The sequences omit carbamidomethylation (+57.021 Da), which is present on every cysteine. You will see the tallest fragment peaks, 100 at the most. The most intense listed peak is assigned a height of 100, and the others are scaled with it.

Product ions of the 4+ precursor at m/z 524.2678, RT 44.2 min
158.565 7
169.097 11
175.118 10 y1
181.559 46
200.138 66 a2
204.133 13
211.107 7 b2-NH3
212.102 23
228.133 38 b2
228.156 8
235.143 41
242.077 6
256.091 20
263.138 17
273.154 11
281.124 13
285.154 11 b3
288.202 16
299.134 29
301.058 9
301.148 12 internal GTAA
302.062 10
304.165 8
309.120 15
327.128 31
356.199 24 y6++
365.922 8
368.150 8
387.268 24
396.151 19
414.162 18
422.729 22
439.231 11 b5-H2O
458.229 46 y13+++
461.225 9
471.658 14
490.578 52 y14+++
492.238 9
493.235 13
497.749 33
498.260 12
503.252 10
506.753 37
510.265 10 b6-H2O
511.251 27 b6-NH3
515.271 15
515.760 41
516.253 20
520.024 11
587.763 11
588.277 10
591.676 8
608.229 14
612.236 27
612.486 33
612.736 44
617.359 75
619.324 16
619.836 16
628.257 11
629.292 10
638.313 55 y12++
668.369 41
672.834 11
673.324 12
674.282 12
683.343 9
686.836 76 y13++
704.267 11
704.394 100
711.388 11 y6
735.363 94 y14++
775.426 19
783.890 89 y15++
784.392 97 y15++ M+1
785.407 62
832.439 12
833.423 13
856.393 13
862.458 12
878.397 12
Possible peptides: {"NLGTAAPPPPGSHADEPGRPR": 0.90}
Elemental formula: C89H140N30O29 | Theoretical neutral mass: 2093.0402 Da | Error: +0.9 ppm | Intensity explained: 37% | Backbone bonds with an ion: 8 of 20 | Protein: Ribosomal oxygenase 1 (Riox1, Q9JJF3) | Residues whose order the peaks leave open: N1-L2, T4-A6, P10-D15, E16-P20
Likely also present: EGSASTEVLR, 2+, precursor 524.77. Ions: 288.20: y2, 387.27: y3, 617.36: y5, 704.39: y6, 775.43: y7, 862.46: y8

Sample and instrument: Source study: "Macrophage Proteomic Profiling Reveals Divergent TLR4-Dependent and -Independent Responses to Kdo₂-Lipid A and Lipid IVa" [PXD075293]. The sample is from Mus musculus. Immortalized mouse bone-marrow-derived macrophages were stimulated with hexa-acylated Kdo2-lipid A or tetra-acylated lipid IVa extracellularly, by transfection, or by Pam3CSK4 priming followed by transfection (non-canonical inflammasome stimulation), and profiled by label-free proteomics. These runs are a pilot comparing acyloxyacyl hydrolase (AOAH) knockout and wild-type macrophages under double stimulation with Kdo2-lipid A. Experimental condition: strain: immortalized bone-marrow-derived macrophages (iBMDM); material: cells; genotype: wild type; treatment: Pam3CSK4 priming then transfected Kdo2-lipid A (double stimulation); time: 6 h priming then 24 h transfection. The peptides result from digestion with trypsin. Peptides were fragmented with HCD and the spectra were recorded on LTQ Orbitrap Elite.